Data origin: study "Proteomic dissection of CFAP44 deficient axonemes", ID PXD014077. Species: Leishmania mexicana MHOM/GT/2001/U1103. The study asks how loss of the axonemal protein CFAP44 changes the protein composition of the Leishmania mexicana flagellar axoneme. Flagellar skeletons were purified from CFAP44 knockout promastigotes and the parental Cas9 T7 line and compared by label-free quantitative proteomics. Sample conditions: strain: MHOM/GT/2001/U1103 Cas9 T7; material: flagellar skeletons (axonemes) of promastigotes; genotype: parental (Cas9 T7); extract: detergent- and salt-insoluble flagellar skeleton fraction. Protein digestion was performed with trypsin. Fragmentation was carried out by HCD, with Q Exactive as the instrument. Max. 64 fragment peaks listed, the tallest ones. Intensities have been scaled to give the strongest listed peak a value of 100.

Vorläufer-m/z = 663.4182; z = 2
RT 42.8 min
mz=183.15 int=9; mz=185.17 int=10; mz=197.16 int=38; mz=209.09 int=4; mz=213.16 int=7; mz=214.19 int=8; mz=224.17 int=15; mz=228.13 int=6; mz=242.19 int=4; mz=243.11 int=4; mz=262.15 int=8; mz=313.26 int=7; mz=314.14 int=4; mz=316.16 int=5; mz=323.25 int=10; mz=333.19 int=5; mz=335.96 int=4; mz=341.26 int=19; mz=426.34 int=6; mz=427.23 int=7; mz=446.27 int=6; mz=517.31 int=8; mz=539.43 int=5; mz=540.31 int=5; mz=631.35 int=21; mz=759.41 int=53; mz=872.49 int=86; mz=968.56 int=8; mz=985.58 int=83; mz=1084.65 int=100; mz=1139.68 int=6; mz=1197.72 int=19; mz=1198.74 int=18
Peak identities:
262.15: y2+
333.19: y3+
446.27: y4+
517.31: y5+
631.35: y6+
759.41: y7+
872.49: y8+
985.58: y9+
1084.65: y10+
1197.72: y11+
242.19: b2+
341.26: b3+
316.16: y3-NH3+
968.56: y9-NH3+
224.17: b2-H2O+
323.25: b3-H2O+
214.19: a2+
313.26: a3+
185.17: internal IV-CO
213.16: internal IV
243.11: internal QN
427.23: internal LQNA
Top candidate: KIVILQNAIASR (almost certain, 99%)
Elemental formula: C59H108N18O16 | Monoisotopic mass: 1324.8191 Da | Precursor mass error: +2.1 ppm | Intensity explained: 82% | Backbone bonds with an ion: 10 of 11 | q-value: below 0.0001 | Protein's organism: Leishmania mexicana | Order not shown by the fragments: S11-R12